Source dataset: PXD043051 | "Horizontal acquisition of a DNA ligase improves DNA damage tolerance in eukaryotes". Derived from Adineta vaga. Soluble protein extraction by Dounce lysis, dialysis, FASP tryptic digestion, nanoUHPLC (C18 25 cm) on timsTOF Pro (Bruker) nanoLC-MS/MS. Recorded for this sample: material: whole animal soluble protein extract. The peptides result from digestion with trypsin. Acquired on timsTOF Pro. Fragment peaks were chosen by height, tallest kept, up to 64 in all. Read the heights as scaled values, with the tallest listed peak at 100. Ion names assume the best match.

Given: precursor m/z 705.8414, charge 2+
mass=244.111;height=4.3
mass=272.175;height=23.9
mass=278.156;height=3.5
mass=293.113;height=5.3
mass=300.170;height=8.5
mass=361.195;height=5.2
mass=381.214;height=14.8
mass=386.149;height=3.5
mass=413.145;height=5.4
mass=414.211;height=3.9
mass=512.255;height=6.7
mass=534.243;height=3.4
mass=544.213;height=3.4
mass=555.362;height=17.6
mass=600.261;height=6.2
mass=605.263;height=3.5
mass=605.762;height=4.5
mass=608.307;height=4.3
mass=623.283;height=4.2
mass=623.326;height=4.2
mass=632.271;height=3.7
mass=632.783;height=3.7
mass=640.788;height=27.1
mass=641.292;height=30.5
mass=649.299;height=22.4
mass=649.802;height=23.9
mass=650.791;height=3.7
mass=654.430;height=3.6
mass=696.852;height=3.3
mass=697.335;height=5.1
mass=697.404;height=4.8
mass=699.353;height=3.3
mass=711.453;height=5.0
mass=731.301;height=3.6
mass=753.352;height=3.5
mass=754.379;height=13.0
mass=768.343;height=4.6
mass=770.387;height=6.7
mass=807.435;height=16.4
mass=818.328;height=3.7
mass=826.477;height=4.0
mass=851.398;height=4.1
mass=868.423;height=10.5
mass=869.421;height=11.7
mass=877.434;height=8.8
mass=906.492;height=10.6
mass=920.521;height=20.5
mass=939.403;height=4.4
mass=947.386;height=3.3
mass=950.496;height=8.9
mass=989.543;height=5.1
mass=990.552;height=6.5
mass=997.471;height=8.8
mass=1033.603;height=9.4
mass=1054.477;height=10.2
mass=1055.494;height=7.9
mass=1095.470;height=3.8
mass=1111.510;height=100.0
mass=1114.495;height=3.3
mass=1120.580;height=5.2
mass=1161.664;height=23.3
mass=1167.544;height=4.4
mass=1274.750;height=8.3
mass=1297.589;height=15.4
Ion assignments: {"a2+": 272.175, "b2+": 300.170, "y3+": 381.214, "b4+": 414.211, "y4+": 512.255, "y5-H2O+": 623.283, "y11-NH3++": 640.788, "y5+": 641.292, "y11++": 649.299, "y11++ isotope": 649.802, "prec-NH3++": 697.335, "b7-NH3+": 753.352, "y6+": 754.379, "b7+": 770.387, "y7-NH3+": 851.398, "y7+": 868.423, "y8+": 997.471, "y9+": 1054.477, "y10+": 1111.510, "y11+": 1297.589}
Proposed sequence: IWGGENLEMSFK
Estimated confidence: high, 99%
Also possible: n/a
Modified residues: none | Formula: C64H95N15O19S | Calculated mass: 1409.6649 Da | Error: +2.3 ppm | Precursor neutral mass: 1409.668 Da | Stretches of unproven order: S10-K12
Likely co-fragmented peptide: HLQIIYEINLR [z=2] - y6+ 807.435, y7+ 920.521, y8+ 1033.603, y9+ 1161.664, y10+ 1274.750